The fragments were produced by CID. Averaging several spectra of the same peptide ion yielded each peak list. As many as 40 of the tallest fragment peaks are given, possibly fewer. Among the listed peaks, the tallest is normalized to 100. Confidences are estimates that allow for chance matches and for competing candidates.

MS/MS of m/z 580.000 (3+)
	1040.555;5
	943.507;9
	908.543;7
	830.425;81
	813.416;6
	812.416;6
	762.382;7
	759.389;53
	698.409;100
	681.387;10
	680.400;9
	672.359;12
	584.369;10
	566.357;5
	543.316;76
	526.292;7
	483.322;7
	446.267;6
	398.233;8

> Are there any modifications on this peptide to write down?
Modifications to report: none.

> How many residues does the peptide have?
The peptide is 17 residues long.

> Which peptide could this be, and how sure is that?
KIIGATNPLASEPGTIR
Probability correct: 99%

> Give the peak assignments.
b8^2+ 398.23; y4 446.27; b5 483.32; y5-NH3 526.29; y5 543.32; b6-H2O 566.36; b6 584.37; y6 672.36; b7-H2O 680.40; b7-NH3 681.39; b7 698.41; y7 759.39; y8-H2O 812.42; y8 830.43; b9 908.54; y9 943.51; y10 1040.56